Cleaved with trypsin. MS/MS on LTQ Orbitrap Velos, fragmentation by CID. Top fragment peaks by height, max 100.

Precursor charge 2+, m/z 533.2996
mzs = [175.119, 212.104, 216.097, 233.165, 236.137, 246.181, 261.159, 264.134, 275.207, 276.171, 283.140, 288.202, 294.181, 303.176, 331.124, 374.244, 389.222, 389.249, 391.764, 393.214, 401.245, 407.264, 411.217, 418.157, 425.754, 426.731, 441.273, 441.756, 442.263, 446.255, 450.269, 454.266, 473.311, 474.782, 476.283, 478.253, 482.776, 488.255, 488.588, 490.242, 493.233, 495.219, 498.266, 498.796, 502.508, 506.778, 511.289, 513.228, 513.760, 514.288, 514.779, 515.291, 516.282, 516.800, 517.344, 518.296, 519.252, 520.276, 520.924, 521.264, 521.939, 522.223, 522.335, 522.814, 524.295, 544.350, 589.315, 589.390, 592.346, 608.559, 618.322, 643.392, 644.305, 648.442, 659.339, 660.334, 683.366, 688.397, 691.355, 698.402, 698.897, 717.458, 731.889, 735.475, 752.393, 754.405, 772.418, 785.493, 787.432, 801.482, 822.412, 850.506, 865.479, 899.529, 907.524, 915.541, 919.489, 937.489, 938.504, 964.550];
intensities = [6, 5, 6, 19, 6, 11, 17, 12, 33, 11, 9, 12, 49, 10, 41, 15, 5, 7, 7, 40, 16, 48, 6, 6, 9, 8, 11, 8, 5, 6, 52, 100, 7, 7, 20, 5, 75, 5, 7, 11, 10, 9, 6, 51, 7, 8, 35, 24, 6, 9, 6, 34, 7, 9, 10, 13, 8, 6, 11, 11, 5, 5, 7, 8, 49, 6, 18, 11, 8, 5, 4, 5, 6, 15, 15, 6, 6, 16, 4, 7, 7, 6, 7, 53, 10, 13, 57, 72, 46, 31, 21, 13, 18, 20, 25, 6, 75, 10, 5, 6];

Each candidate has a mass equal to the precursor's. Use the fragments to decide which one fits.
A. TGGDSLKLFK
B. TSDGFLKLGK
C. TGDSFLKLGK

Selected: A, TGGDSLKLFK. b and y ions that find a matching peak: 16 for A, 3 for B and 5 for C.

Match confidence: secure
Ion assignments:
* 216.097 = b3
* 276.171 = y2-H2O
* 294.181 = y2
* 331.124 = b4
* 407.264 = y3
* 418.157 = b5
* 425.754 = y7++
* 454.266 = y8++
* 482.776 = y9++
* 513.228 = b6-H2O
* 524.295 = parent-H2O++
* 648.442 = y5
* 659.339 = b7
* 717.458 = y6-H2O
* 735.475 = y6
* 754.405 = b8-H2O
* 772.418 = b8
* 850.506 = y7
* 907.524 = y8
* 919.489 = b9
* 964.550 = y9